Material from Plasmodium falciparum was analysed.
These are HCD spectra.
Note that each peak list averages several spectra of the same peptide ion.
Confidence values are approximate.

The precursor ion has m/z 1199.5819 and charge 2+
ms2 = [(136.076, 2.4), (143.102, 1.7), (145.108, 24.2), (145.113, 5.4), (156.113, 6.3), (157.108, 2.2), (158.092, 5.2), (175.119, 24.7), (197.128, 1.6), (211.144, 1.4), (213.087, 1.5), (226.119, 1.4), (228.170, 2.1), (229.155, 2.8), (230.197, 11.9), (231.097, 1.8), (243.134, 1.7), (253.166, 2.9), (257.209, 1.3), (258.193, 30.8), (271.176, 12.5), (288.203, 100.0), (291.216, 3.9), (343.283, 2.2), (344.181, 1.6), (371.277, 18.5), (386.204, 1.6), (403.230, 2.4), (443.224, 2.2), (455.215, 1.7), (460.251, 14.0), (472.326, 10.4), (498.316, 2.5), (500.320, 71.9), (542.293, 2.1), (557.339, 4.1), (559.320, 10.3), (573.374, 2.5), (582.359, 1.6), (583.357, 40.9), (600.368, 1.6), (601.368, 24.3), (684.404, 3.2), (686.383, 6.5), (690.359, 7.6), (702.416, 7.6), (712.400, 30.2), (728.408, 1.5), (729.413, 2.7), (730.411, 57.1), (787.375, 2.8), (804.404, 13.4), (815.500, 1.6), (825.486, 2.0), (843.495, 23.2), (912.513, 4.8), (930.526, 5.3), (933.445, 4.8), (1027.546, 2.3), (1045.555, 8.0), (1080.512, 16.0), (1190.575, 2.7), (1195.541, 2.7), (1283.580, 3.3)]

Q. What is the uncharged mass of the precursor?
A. By the relation M = (m/z − 1.00728) × 2, M is 2397.149 Da.

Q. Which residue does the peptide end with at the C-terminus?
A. Arginine, R.

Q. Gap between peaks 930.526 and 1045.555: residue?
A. The peaks are 115.029 apart, matching aspartate (D) with residue mass 115.027.

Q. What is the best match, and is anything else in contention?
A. (+144.10)-IIETELSDASDFENMVGDLR, secure

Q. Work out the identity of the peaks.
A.
- 145.11: whole tag
- 157.11: y1-H2O
- 158.09: y1-NH3
- 175.12: y1
- 213.09: ET-H2O internal
- 230.20: a1
- 231.10: ET internal
- 243.13: IE internal
- 258.19: b1
- 271.18: y2-NH3
- 288.20: y2
- 343.28: a2
- 344.18: IET internal
- 371.28: b2
- 386.20: y3-NH3
- 403.23: y3
- 443.22: y4-NH3
- 460.25: y4
- 472.33: a3
- 500.32: b3
- 542.29: y5-NH3
- 559.32: y5
- 573.37: a4
- 583.36: b4-H2O
- 601.37: b4
- 690.36: y6
- 702.42: a5
- 712.40: b5-H2O
- 730.41: b5
- 787.38: y7-NH3
- 804.40: y7
- 815.50: a6
- 825.49: b6-H2O
- 843.50: b6
- 912.51: b7-H2O
- 930.53: b7
- 933.45: y8
- 1027.55: b8-H2O
- 1045.56: b8
- 1080.51: y9
- 1190.58: prec-H2O²⁺
- 1195.54: y10

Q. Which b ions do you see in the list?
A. b1, b2, b3, b4, b5, b6, b7 and b8.

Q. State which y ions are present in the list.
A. y1, y2, y3, y4, y5, y6, y7, y8, y9 and y10.

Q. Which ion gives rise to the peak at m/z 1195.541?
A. That's y10 at m/z 1195.541, in other words the last 10 residues (DFENMVGDLR), charge 1+.